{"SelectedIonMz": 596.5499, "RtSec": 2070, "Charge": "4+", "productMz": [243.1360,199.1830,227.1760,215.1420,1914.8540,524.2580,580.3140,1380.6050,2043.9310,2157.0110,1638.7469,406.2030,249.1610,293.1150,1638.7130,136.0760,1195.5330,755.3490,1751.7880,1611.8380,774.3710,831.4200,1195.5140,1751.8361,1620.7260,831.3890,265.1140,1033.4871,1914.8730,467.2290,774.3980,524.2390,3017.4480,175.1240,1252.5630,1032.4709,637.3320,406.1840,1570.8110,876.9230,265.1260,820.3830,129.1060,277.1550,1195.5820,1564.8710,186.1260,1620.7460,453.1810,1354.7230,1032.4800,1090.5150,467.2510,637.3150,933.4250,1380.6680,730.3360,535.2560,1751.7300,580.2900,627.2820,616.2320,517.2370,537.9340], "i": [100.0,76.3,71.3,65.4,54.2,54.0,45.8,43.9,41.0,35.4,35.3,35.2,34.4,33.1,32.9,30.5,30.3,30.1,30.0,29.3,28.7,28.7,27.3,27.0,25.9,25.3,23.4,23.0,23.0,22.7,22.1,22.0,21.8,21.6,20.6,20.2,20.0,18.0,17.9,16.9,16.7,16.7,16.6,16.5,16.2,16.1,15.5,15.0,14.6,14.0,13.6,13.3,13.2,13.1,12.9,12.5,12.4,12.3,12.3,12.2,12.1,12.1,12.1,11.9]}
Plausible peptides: none found

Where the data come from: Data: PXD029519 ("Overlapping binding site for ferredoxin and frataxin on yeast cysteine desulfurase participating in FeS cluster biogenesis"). The study covers Escherichia coli and Saccharomyces cerevisiae. The sample: extract: in-gel trypsin digest. The protease used was trypsin. Spectra were acquired on TripleTOF 5600.